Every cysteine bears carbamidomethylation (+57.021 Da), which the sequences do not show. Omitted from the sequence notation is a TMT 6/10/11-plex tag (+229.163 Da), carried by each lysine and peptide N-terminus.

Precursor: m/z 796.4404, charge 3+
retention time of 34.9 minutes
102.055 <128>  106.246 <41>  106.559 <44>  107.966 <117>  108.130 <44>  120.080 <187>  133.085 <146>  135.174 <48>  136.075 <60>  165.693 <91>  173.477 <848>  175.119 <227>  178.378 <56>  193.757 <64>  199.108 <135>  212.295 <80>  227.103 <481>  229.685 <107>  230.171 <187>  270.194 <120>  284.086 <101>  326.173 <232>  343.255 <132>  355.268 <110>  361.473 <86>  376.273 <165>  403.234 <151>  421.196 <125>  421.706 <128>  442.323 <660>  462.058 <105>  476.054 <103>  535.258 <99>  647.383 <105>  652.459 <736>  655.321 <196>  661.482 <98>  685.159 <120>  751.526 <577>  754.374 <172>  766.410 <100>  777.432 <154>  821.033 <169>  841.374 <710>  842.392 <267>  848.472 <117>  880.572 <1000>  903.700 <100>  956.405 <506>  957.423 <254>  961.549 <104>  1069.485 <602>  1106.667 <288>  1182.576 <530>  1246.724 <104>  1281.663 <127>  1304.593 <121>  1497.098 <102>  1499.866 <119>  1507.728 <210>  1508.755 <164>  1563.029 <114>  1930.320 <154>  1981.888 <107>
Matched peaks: 175.119: y1 +R | 403.234: y3 +ID | 655.321: y5 +HD | 841.374: y7 +GE | 421.196: y7²⁺ | 956.405: y8 +D | 1069.485: y9 +L | 535.258: y9²⁺ | 1182.576: y10 +L | 1281.663: y11 +V | 1507.728: y13 +PE | 754.374: y13²⁺ | 343.255: b1 +L | 442.323: b2 +V | 652.459: b4 +PI | 751.526: b5 +V | 880.572: b6 +E | 1106.667: b8 +PE | 199.108: int(EP-CO) | 227.103: int(EP) | 326.173: int(VEP) | 102.055: imm E | 230.171: whole tag
Top hit: LVPIVEPEVLLDGEHDIDR, probability 99%
Elemental formula: C104[13C]4H176N25[15N]O34
Calculated monoisotopic mass: 2386.2947 Da
Precursor mass error: +2.0 ppm
Intensity explained: 60%
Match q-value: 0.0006
Protein match: Fructose-bisphosphate aldolase 1, chloroplastic (ALDCHL, Q42690)
Taxon: Chlamydomonas reinhardtii
Neutral mass: 2386.299 Da
Stretches of unproven order: P3-I4, P7-E8, G13-E14, H15-D16, I17-D18

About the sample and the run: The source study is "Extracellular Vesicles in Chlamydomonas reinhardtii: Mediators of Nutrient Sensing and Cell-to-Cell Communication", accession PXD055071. Sample species: Chlamydomonas reinhardtii. Sample conditions: material: extracellular vesicles from culture medium. The digest was prepared with trypsin. Fragmentation by HCD; spectra measured on Orbitrap Fusion.